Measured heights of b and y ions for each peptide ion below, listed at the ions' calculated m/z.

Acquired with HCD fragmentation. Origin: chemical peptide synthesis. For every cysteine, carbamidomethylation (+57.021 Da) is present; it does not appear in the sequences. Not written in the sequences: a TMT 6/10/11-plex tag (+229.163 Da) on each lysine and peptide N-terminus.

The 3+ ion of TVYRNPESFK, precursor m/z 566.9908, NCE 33
262.176;2.0 = y2^2
331.218;21.0 = b1
375.229;66.0 = b4^2
376.276;49.0 = y1
418.739;39.0 = y5^2
430.286;30.0 = b2
432.250;80.0 = b5^2
475.761;3.0 = y6^2
523.344;38.0 = y2
545.298;43.0 = b7^2
553.811;6.0 = y7^2
588.814;11.0 = b8^2
593.350;23.0 = b3
610.376;100.0 = y3
635.343;10.0 = y8^2
662.348;8.0 = b9^2
684.877;15.0 = y9^2
739.419;11.0 = y4
836.472;44.0 = y5
863.494;3.0 = b5
950.514;10.0 = y6

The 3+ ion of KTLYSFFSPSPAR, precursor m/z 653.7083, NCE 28
175.119;39.0 = y1
264.150;6.0 = y5^2
294.218;15.0 = b1^2
343.209;9.0 = y3
344.742;14.0 = b2^2
401.284;100.0 = b3^2
482.815;70.0 = b4^2
526.331;58.0 = b5^2
527.294;44.0 = y5
599.865;80.0 = b6^2
614.326;47.0 = y6
673.400;79.0 = b7^2
716.916;71.0 = b8^2
761.394;40.0 = y7
808.958;42.0 = b10^2
893.003;20.0 = b12^2
908.462;14.0 = y8
995.495;20.0 = y9
1158.558;25.0 = y10

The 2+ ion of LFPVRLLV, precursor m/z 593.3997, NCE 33
118.086;3.0 = y1
231.170;25.0 = y2
343.254;93.0 = b1
348.742;2.0 = y6^2
421.776;100.0 = b5^2
422.276;35.0 = y7^2
478.318;31.0 = b6^2
490.323;88.0 = b2
500.355;5.0 = y4
534.860;89.0 = b7^2
587.375;3.0 = b3
686.444;16.0 = b4
696.477;65.0 = y6
842.545;5.0 = b5
843.545;74.0 = y7

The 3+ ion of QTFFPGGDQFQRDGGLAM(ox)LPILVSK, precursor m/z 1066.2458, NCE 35
120.081;4.7 = imm(F)
358.229;51.2 = b1
376.276;37.2 = y1
459.276;39.5 = b2
463.308;62.8 = y2
562.376;30.2 = y3
606.345;65.1 = b3
675.460;32.6 = y4
753.413;100.0 = b4
788.544;7.0 = y5
819.915;9.3 = b12^2
850.466;2.3 = b5
877.428;48.8 = b13^2
885.597;83.7 = y6
905.939;2.3 = b14^2
907.488;4.7 = b6
934.450;7.0 = b15^2
964.509;4.7 = b7
990.992;16.3 = b16^2
995.571;2.3 = y16^2
998.681;16.3 = y7
1026.510;27.9 = b17^2
1059.601;16.3 = y17^2
1079.536;44.2 = b8
1100.028;16.3 = b18^2
1156.570;11.6 = b19^2
1174.136;4.7 = y20^2
1207.594;9.3 = b9
1222.662;20.9 = y21^2
1261.639;4.7 = b21^2
1296.196;7.0 = y22^2
1318.181;7.0 = b22^2
1354.663;7.0 = b10
1367.715;4.7 = b23^2
1369.730;4.7 = y23^2
1420.254;4.7 = y24^2
1443.881;9.3 = y12
1482.721;4.7 = b11
1753.850;4.7 = b13

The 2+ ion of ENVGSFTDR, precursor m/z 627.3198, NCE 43
175.119;100.0 = y1
290.146;6.0 = y2
313.151;1.0 = y5^2
359.213;23.0 = b1
391.194;4.0 = y3
473.256;30.0 = b2
538.262;3.0 = y4
572.324;7.0 = b3
625.294;1.0 = y5
629.346;11.0 = b4
682.315;4.0 = y6
716.378;12.0 = b5
781.384;2.0 = y7
863.446;2.0 = b6
895.427;2.0 = y8
1079.521;4.0 = b8

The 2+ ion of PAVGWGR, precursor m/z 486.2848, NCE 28
175.119;100.0 = y1
232.140;11.0 = y2
398.260;48.0 = b2
475.241;45.0 = y4
497.328;84.0 = b3
554.350;81.0 = b4
574.310;25.0 = y5
645.347;18.0 = y6
740.429;63.0 = b5
797.451;65.0 = b6

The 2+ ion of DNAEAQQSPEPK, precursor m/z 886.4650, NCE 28
345.197;21.0 = b1
459.240;5.0 = b2
473.328;100.0 = y2
530.277;6.0 = b3
659.320;23.0 = b4
699.424;50.0 = y4
730.357;18.0 = b5
786.456;30.0 = y5
858.415;24.0 = b6
914.514;17.0 = y6
986.474;32.0 = b7
1042.573;9.0 = y7
1073.506;35.0 = b8
1113.610;21.0 = y8
1299.601;50.0 = b10
1427.733;10.0 = y11

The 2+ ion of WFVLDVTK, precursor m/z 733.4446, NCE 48
376.276;34.0 = y1
416.250;100.0 = b1
477.323;27.0 = y2
563.318;68.0 = b2
576.392;19.0 = y3
662.386;23.0 = b3
691.419;9.0 = y4
775.470;6.0 = b4
804.503;6.0 = y5
890.497;22.0 = b5
903.571;2.0 = y6
1050.640;2.0 = y7

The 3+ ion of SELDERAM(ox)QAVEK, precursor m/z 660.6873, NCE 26
317.202;2.0 = b1
376.276;5.0 = y1
446.245;4.0 = b2
480.253;2.0 = b6^2
505.318;5.0 = y2
559.329;1.0 = b3
589.332;4.0 = y8^2
604.387;4.0 = y3
653.853;100.0 = y9^2
674.356;70.0 = b4
688.838;1.0 = b10^2
738.372;2.0 = b11^2
767.908;3.0 = y11^2
802.893;3.0 = b12^2
803.398;4.0 = b5
832.430;2.0 = y12^2